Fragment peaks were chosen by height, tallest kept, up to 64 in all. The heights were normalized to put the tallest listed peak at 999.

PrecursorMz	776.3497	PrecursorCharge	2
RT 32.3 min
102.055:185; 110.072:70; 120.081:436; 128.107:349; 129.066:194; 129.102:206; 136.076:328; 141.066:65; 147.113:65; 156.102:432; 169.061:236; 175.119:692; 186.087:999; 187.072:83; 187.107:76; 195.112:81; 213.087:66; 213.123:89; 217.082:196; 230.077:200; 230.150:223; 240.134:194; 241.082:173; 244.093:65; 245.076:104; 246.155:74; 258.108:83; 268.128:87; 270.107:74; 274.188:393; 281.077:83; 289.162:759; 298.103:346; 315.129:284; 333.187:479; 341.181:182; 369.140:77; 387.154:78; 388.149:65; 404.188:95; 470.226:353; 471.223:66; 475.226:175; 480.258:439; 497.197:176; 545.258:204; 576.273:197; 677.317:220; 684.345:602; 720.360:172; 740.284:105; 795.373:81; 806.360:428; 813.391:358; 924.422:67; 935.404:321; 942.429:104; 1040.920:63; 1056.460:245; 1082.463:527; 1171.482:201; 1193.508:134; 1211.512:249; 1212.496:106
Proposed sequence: (+42.01)-LGQEFEETTADNR (99%)
Modified residues: acetylation on the N-terminus
Elemental formula: C64H98N18O27
Precursor error: -0.0 ppm
Matched intensity: 43%
Species: Homo sapiens
Neutral mass: 1550.685 Da
Peak labels: 102.06 is imm E | 120.08 is imm F | 128.11 is a1 | 156.10 is b1 | 175.12 is y1 | 195.11 is b2-18 | 213.12 is b2 | 289.16 is y2 | 315.13 is internal GQE | 341.18 is b3 | 404.19 is y3 | 470.23 is b4 | 475.23 is y4 | 576.27 is y5 | 677.32 is y6 | 806.36 is y7 | 935.40 is y8 | 1082.46 is y9 | 1193.51 is y10-18 | 1211.51 is y10

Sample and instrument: Sampled organism(s): Homo sapiens. The sample: run type: fraction series; material: post-mortem brain tissue; clinical group: dementia; fraction: ERLIC fraction 18. The peptides come from proteins digested with trypsin. The technique used to fragment the peptides was HCD.